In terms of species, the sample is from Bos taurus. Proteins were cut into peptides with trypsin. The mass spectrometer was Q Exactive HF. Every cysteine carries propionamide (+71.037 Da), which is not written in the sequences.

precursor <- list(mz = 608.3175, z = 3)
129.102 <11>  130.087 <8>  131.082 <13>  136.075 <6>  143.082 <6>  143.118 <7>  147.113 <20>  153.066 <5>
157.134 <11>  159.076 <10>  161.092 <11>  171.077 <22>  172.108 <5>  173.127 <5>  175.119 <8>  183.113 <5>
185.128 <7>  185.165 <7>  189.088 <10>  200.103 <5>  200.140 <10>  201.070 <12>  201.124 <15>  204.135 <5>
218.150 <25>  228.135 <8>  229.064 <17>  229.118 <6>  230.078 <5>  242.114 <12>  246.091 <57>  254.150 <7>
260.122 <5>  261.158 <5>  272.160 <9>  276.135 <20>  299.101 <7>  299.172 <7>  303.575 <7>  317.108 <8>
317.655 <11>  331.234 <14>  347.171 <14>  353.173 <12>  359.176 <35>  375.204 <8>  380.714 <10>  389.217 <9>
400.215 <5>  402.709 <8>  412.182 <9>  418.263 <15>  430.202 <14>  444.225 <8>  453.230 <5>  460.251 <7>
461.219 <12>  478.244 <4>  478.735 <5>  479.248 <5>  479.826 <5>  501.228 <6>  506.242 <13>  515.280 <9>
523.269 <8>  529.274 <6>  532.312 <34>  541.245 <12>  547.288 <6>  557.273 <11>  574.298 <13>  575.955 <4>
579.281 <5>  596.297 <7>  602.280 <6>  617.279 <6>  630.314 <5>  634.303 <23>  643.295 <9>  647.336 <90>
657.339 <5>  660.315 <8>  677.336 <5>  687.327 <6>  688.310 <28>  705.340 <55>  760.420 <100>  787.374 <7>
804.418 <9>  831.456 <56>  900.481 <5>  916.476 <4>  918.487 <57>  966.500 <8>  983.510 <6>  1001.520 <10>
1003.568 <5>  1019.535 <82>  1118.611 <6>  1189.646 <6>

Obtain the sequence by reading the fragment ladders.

At charge 3+, a precursor m/z of 608.3175 gives a neutral mass of 1821.931 Da.

Reading from the C-terminal end, the y series starts at water plus a proton (19.018):
y1 147.113: +128.095 = K
y2 218.150: +71.037 = A
y3 331.234: +113.084 = L/I
y4 418.263: +87.029 = S
y5 532.312: +114.049 = N
y6 647.336: +115.024 = D
y7 760.420: +113.084 = L/I
y8 831.456: +71.036 = A
y9 918.487: +87.031 = S
y10 1019.535: +101.048 = T
y11 1118.611: +99.076 = V
y12 1189.646: +71.035 = A
MH+ exceeds the last y ion by 633.29, corresponding to a stretch that the mass alone does not identify

Beginning at a proton (1.007), read the b ions from the N-terminus:
b2 246.091: +245.084 = a gap that fits A + C(+71.04), or M + N (order open)
b3 359.176: +113.085 = L/I
b4 506.242: +147.066 = F
b5 634.303: +128.061 = Q
b6 705.340: +71.037 = A
b7 804.418: +99.078 = V

From these steps alone: [245.084 Da]LFQAVTSALDNSLAK. Read L as L or I.

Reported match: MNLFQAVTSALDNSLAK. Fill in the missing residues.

245.084 Da is MN, whose residues add up to 245.083.
Its calculated mass is 1821.929 Da, and the precursor gives 1821.931.

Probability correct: 0.99
Peak assignments:
* 129.102 = y1-H2O+
* 130.087 = y1-NH3+
* 131.082 = internal SA-CO
* 147.113 = y1+
* 157.134 = internal AL-CO
* 159.076 = internal SA
* 161.092 = internal TS-CO
* 171.077 = internal TS-H2O
* 172.108 = internal QA-CO
* 185.128 = internal AL
* 189.088 = internal TS
* 200.103 = internal QA
* 200.140 = y2-H2O+
* 201.124 = y2-NH3+
* 218.150 = y2+
* 228.135 = internal NL
* 229.064 = b2-NH3+
* 229.118 = internal LD
* 230.078 = internal DN
* 242.114 = internal TSA-H2O
* 246.091 = b2+
* 254.150 = internal AVT-H2O
* 260.122 = internal TSA
* 261.158 = internal LF
* 272.160 = internal AVT
* 276.135 = internal FQ
* 299.101 = internal DNS-H2O
* 299.172 = internal QAV
* 317.108 = internal DNS
* 331.234 = y3+
* 347.171 = internal FQA
* 359.176 = b3+
* 375.204 = internal NLF
* 380.714 = y7++
* 389.217 = internal LFQ
* 418.263 = y4+
* 506.242 = b4+
* 515.280 = y5-NH3+
* 532.312 = y5+
* 617.279 = b5-NH3+
* 630.314 = y6-NH3+
* 634.303 = b5+
* 647.336 = y6+
* 687.327 = b6-H2O+
* 688.310 = b6-NH3+
* 705.340 = b6+
* 760.420 = y7+
* 787.374 = b7-NH3+
* 804.418 = b7+
* 831.456 = y8+
* 900.481 = y9-H2O+
* 918.487 = y9+
* 1001.520 = y10-H2O+
* 1019.535 = y10+
* 1118.611 = y11+
* 1189.646 = y12+